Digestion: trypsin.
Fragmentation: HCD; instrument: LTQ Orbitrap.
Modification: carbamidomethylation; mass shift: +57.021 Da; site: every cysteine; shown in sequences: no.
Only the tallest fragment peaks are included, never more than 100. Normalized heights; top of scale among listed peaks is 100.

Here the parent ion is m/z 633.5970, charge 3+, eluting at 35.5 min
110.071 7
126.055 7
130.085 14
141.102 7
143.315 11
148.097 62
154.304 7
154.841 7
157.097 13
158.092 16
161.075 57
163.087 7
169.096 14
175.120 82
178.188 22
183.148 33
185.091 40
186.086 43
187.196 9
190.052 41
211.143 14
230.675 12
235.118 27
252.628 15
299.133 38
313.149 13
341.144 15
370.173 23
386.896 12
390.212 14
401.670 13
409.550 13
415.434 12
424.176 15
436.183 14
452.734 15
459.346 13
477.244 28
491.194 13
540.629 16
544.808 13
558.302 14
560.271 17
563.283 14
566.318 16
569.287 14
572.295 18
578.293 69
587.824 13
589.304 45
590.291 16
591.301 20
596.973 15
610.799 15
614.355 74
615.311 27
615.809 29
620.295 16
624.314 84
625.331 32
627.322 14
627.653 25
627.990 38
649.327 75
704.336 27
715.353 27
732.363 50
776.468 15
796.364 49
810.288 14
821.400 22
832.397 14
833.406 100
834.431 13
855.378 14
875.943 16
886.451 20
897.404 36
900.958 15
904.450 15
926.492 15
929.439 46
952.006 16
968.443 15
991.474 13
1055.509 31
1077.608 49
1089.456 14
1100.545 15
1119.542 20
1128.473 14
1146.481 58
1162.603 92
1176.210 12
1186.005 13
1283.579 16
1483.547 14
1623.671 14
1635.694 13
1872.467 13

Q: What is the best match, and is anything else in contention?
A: {"[Acetyl]-M[Oxidation]EEAPHGCPGADSAQAGR": 0.99}

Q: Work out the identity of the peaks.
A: 175.120 = y1 | 589.304 = y6 | 704.336 = y7 | 832.397 = y9 | 929.439 = y10 | 1089.456 = y11 | 1146.481 = y12 | 1283.579 = y13 | 855.378 = y17²⁺ | 190.052 = b1 | 158.092 = y1-NH3 | 1128.473 = y12-H2O | 110.071 = immonium H

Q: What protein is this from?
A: Cytosolic Fe-S cluster assembly factor NUBP1 (Nubp1, Q9R060), residues 1 to 18.

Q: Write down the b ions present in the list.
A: b1.